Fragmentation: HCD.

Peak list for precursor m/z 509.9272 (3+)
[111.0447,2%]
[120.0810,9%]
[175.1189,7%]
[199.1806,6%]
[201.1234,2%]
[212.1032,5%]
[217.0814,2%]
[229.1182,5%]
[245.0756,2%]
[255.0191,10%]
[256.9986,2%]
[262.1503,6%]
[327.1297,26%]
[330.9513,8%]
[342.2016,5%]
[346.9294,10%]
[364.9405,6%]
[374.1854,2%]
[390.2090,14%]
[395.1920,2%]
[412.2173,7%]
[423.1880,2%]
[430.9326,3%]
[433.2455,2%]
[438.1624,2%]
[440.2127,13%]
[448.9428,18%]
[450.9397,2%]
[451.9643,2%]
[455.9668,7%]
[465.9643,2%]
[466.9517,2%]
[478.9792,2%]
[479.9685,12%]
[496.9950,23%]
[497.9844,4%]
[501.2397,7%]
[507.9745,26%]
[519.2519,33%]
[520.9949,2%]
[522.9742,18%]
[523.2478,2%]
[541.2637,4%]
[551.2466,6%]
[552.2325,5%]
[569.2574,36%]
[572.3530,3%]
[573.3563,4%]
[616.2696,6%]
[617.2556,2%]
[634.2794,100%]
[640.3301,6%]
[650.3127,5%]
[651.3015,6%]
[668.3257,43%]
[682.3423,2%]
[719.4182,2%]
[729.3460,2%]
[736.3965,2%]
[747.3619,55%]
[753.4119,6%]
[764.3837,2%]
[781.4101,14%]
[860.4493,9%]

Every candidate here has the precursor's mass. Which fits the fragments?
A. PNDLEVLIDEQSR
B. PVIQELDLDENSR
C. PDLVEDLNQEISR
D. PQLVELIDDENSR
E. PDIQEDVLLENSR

Which one? A, PNDLEVLIDEQSR. Per candidate, the matched b and y ions number 14 for A, 2 for B, 2 for C, 2 for D and 2 for E.

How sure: very strong
Peaks accounted for: 634.2794 is y5, 747.3619 is y6, 668.3257 is b6, 569.2574 is b5, 519.2519 is y4, 327.1297 is b3, 781.4101 is b7, 390.2090 is y3, 440.2127 is b4, 860.4493 is y7, 175.1189 is y1, 501.2397 is y4-H2O, 412.2173 is a4, 551.2466 is b5-H2O, 262.1503 is y2, 753.4119 is a7, 651.3015 is b6-NH3, 616.2696 is y5-H2O, 640.3301 is a6, 552.2325 is b5-NH3, 650.3127 is b6-H2O, 229.1182 is int DL, 212.1032 is b2, 342.2016 is int LEV, 541.2637 is a5, 374.1854 is y6^2+, 764.3837 is b7-NH3, 201.1234 is int DL-CO, 617.2556 is y5-NH3, 729.3460 is y6-H2O, 423.1880 is b4-NH3, 245.0756 is int DE, 217.0814 is int DE-CO